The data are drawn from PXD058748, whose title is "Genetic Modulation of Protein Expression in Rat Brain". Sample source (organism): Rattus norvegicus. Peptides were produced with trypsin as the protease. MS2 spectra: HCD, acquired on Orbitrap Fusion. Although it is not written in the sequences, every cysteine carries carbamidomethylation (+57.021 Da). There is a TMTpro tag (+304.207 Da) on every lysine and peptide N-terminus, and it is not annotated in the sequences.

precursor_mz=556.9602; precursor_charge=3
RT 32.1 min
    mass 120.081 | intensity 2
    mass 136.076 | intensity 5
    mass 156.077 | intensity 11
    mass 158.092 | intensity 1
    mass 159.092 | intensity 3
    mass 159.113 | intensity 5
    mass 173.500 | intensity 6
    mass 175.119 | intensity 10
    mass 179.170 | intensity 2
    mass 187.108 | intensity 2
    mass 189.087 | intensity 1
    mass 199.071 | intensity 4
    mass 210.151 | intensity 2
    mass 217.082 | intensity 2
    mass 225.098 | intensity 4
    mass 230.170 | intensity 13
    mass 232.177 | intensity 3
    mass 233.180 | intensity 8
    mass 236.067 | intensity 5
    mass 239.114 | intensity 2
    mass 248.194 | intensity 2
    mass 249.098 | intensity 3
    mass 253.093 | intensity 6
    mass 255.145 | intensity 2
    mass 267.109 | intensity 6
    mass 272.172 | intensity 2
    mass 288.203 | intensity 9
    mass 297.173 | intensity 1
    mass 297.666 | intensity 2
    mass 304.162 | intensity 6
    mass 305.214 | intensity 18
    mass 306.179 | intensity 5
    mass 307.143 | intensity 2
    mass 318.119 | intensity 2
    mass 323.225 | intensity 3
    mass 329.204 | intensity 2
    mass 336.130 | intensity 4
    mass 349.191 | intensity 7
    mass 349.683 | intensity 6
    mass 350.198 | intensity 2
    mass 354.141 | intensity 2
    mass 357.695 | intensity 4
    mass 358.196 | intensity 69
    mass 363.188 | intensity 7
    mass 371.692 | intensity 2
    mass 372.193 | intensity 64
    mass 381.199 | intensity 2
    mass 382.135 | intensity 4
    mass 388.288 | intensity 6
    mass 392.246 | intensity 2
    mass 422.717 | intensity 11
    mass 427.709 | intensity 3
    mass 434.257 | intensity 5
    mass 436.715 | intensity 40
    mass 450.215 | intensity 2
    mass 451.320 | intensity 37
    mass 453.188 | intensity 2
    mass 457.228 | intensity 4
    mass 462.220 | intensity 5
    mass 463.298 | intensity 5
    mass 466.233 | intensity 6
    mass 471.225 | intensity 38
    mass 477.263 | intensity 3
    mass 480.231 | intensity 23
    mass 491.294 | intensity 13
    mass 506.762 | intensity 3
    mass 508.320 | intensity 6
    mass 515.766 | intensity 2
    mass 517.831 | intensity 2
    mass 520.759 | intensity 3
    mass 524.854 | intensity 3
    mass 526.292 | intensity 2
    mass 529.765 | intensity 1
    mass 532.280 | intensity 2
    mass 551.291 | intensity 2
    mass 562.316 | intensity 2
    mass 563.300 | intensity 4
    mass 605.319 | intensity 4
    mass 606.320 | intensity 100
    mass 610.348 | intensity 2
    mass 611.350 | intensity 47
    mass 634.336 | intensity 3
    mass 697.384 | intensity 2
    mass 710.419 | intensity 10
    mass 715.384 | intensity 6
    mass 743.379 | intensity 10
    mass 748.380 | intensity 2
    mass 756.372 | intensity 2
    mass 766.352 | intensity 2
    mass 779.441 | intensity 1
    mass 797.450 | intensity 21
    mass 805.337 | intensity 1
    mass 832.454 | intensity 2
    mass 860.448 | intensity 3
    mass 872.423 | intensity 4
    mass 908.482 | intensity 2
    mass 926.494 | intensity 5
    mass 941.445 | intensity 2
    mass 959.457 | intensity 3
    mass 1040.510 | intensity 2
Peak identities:
  451.320 y1
  611.350 y2
  306.179 y2++
  710.419 y3
  797.450 y4
  926.494 y5
  532.280 y6++
  491.294 b1
  606.320 b2
  743.379 b3
  372.193 b3++
  872.423 b4
  436.715 b4++
  959.457 b5
  480.231 b5++
  529.765 b6++
  297.666 y2-NH3++
  779.441 y4-H2O
  908.482 y5-H2O
  363.188 b3-H2O++
  427.709 b4-H2O++
  941.445 b5-H2O
  471.225 b5-H2O++
  1040.510 b6-H2O
  520.759 b6-H2O++
  463.298 a1
  715.384 a3
  159.113 internal-SV-CO
  187.108 internal-SV
  189.087 internal-ES-CO
  199.071 internal-ES-H2O
  217.082 internal-ES
  225.098 internal-DH-CO
  239.114 internal-HE-CO
  249.098 internal-HE-H2O
  253.093 internal-DH
  267.109 internal-HE
  336.130 internal-HES-H2O
  354.141 internal-HES
  382.135 internal-DHE
  159.092 imm W
  305.214 cleaved tag
Best match: WDHESVCK
Reliability: 99%
Mods: only the fixed ones; Elemental formula: C61[13C]14H115N15[15N]4O21S; Calculated monoisotopic mass: 1667.8587 Da; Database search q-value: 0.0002; Precursor neutral mass: 1667.859 Da; Order taken from the database: none